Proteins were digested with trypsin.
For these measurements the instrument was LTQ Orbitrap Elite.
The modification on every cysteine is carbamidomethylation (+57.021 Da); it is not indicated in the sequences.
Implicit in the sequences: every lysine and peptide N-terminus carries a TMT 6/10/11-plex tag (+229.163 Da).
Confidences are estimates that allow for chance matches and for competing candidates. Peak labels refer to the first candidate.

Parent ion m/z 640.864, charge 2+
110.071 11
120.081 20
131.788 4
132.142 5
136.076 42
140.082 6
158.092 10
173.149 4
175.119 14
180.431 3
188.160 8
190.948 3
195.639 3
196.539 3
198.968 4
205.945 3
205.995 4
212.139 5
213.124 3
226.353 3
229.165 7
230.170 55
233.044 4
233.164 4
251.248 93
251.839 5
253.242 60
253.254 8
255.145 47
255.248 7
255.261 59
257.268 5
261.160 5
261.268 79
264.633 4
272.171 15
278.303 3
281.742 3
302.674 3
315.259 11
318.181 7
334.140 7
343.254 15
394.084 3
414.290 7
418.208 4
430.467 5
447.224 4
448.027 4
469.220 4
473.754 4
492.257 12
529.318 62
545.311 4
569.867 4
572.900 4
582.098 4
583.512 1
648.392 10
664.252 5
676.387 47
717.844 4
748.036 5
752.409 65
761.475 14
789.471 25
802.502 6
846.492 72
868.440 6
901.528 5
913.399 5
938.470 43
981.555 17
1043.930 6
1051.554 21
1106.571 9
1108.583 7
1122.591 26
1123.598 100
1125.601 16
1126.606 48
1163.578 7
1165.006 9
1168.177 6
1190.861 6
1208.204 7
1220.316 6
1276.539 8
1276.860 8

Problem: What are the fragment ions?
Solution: y1+ +R 175.119, y2+ +P 272.171, y4+ +GY 492.257, y6+ +FI 752.409, y8+ +AD 938.470, b1+ +L 343.254, b2+ +A 414.290, b3+ +D 529.318, b4+ +F 676.387, b5+ +I 789.471, b6+ +G 846.492, y1-NH3+ 158.092, y2-NH3+ 255.145, y3-NH3+ 418.208, a1+ 315.259, a4+ 648.392, a5+ 761.475, int. FIG 318.181, int. ADF 334.140, int. ADFI 447.224, F immonium 120.081, Y immonium 136.076, whole tag 230.170

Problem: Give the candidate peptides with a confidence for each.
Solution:
* LADFIGYPR | 0.99